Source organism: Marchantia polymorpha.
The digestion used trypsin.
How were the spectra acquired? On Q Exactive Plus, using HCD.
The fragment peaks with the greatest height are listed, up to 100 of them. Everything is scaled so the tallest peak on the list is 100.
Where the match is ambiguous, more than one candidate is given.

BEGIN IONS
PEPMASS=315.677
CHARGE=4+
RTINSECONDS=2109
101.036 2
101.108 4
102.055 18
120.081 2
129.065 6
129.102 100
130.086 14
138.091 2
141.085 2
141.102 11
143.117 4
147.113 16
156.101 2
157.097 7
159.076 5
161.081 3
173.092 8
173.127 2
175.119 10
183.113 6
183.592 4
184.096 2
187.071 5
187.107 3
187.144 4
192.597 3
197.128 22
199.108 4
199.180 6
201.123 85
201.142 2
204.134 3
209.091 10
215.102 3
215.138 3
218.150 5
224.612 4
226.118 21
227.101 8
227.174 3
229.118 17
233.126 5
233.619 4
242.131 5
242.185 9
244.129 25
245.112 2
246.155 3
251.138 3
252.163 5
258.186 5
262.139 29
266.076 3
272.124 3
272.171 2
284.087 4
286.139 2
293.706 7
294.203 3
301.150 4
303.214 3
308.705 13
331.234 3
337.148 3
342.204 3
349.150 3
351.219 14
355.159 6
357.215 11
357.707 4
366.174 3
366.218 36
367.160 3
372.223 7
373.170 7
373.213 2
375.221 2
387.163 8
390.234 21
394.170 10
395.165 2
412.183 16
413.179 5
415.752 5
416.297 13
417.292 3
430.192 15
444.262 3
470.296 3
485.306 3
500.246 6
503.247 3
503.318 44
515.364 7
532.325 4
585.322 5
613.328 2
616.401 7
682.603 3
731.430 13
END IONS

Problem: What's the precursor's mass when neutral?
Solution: It is 1258.679 Da, since (m/z − 1.00728) × 4 gives that value.

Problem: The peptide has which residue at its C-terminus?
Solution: Lysine, K.

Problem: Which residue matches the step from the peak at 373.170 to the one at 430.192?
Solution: Delta = 57.022; match: glycine (G) (residue mass 57.021).

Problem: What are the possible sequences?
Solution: KDEGVDLLKDK
Confidence: 99%
Not ruled out: -

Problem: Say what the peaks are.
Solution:
* 101.108 = a(1)
* 102.055 = imm E
* 129.102 = y(1)-H2O
* 130.086 = y(1)-NH3
* 147.113 = y(1)
* 187.107 = y(3)-NH3 2+
* 226.118 = b(2)-H2O
* 227.101 = b(2)-NH3
* 244.129 = b(2)
* 245.112 = y(2)-NH3
* 252.163 = y(4) 2+
* 262.139 = y(2)
* 272.124 = internal-GVD
* 286.139 = internal-EGV
* 308.705 = y(5) 2+
* 342.204 = internal-DLL
* 355.159 = b(3)-H2O
* 357.215 = y(6)-H2O 2+
* 357.707 = y(6)-NH3 2+
* 366.218 = y(6) 2+
* 372.223 = y(3)-H2O
* 373.170 = b(3)
* 390.234 = y(3)
* 412.183 = b(4)-H2O
* 415.752 = y(7) 2+
* 430.192 = b(4)
* 444.262 = y(8) 2+
* 470.296 = internal-DLLK
* 485.306 = y(4)-H2O
* 503.318 = y(4)
* 616.401 = y(5)
* 731.430 = y(6)

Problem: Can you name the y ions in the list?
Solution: y1, y2, y3, y4, y5, y6, y7 and y8.